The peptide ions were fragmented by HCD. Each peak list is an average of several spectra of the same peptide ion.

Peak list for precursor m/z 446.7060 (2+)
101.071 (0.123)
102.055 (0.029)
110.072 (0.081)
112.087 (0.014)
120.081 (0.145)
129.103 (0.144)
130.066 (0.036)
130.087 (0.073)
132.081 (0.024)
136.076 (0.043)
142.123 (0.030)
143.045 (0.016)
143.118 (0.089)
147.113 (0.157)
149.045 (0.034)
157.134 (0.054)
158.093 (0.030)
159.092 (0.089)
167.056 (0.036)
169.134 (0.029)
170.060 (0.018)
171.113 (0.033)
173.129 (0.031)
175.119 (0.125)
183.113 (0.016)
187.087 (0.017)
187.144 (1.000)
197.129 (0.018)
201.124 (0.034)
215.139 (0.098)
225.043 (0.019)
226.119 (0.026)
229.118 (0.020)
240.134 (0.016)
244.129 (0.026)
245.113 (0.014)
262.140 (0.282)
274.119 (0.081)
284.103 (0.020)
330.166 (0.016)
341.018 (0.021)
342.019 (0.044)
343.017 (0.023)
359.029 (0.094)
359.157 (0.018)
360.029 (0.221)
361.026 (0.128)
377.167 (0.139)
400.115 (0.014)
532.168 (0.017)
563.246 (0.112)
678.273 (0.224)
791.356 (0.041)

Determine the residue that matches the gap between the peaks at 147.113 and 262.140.
That is a gap of 115.027, so it matches aspartate (D) (residue mass 115.027).

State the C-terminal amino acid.
Lysine, K.

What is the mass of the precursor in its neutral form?
Applying (m/z − 1.00728) × 2 yields 891.397 Da.

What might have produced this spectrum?
TLDWDDK
Posterior probability: 99%

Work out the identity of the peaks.
129.103 -> y1-H2O, 130.087 -> y1-NH3, 147.113 -> y1, 159.092 -> Imm-W, 187.144 -> a2, 197.129 -> b2-H2O, 201.124 -> int. LD-CO, 215.139 -> b2, 229.118 -> int. LD, 244.129 -> y2-H2O, 245.113 -> y2-NH3, 262.140 -> y2, 330.166 -> b3, 359.157 -> y3-H2O, 377.167 -> y3, 532.168 -> int. DWDD, 563.246 -> y4, 678.273 -> y5, 791.356 -> y6

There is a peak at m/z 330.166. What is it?
The peak at m/z 330.166 comes from b3, that is, the first 3 residues (TLD), charge 1+.